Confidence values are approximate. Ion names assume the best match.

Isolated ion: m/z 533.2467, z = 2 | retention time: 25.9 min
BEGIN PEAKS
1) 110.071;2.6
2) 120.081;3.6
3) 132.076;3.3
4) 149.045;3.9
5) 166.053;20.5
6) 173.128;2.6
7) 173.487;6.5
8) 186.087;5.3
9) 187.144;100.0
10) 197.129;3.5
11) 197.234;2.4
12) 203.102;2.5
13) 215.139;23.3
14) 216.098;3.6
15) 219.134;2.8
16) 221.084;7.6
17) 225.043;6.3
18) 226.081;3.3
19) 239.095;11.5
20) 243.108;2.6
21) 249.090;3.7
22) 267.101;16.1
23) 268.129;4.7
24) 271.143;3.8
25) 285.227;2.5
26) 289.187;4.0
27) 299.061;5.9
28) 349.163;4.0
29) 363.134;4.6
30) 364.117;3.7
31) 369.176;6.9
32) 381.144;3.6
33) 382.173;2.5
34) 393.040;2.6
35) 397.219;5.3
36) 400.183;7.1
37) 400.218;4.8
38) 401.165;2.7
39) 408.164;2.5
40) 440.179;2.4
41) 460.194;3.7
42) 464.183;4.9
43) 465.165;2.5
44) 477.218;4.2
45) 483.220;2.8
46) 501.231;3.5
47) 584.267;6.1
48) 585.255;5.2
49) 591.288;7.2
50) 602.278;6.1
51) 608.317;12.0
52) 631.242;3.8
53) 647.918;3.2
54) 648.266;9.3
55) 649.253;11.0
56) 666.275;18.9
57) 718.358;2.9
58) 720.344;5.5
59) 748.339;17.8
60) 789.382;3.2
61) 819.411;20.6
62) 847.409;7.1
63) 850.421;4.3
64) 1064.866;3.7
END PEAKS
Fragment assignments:
187.144 a2
215.139 b2
166.053 y1
666.275 y6
267.101 y2
649.253 y6-NH3
648.266 y6-H2O
400.183 internal PSTN
602.278 y6-CH4SO
186.087 internal GQ
464.183 y4-H2O
400.218 b4
363.134 y3-H2O
249.090 y2-H2O
364.117 y3-NH3
216.098 internal TN
381.144 y3
501.231 internal PSTNT
197.129 b2-H2O
203.102 y2-CH4SO
465.165 y4-NH3
Assignment: TIGQPSTNTM(ox) [confident]
Modifications: oxidation on M10
Formula: C42H72N12O18S
Monoisotopic mass: 1064.4808 Da
Intensity explained: 54%
Bond coverage: 5 of 9
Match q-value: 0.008
Protein: Nuclear pore complex protein Nup98-Nup96 (NUP98, P52948)
Position in protein: 307-316

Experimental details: The sample was taken from Homo sapiens. The sample: run type: fraction series; strain: SK-N-MC expressing HLA-A*02:01; material: cells; health: Ewing sarcoma; treatment: untreated; extract: HLA class I peptides (bb7.2 immunoprecipitation); fraction: 10. The workflow contained no protease digestion step. The instrument was Orbitrap Fusion.